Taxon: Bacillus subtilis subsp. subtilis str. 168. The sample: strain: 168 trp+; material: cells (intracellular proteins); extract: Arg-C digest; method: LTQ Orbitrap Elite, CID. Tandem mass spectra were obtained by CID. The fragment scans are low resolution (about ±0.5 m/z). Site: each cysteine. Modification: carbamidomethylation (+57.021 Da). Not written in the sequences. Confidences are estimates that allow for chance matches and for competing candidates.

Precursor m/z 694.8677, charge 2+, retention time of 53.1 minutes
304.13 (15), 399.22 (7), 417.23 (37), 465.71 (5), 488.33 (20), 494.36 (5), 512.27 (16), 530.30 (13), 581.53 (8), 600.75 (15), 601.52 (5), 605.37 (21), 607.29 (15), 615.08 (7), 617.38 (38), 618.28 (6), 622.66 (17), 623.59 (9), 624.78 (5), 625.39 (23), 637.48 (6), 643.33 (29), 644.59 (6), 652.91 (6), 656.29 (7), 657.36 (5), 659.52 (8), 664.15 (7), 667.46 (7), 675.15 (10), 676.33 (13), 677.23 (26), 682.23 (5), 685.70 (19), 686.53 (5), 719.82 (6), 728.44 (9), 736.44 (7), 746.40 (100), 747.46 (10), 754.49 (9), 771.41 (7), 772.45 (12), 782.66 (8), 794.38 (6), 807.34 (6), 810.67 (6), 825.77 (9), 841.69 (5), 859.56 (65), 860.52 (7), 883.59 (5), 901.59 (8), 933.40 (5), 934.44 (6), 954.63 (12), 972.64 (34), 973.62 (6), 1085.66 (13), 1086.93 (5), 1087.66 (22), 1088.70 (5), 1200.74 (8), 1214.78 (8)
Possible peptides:
- TSLDLLEEAIER - secure, 99%
Modified residues: none; Calculated monoisotopic mass: 1387.7195 Da; Matched intensity: 63%; Species: Bacillus subtilis; Cleavage: one end was not made by the enzyme; Order taken from the database: A9-I10
Annotated peaks: 304.13 y2; 417.23 y3 or b4; 488.33 y4; 512.27 b5-H2O; 530.30 b5; 617.38 y5; 618.28 y5 isotope; 625.39 b6-H2O; 643.33 b6; 644.59 y11++; 728.44 y6-H2O; 746.40 y6; 747.46 y6 isotope; 754.49 b7-H2O; 772.45 b7; 859.56 y7; 860.52 y7 isotope; 883.59 b8-H2O; 901.59 b8; 954.63 b9-H2O or y8-H2O; 972.64 y8; 973.62 y8 isotope; 1085.66 b10; 1087.66 y9; 1088.70 y9 isotope; 1200.74 y10; 1214.78 b11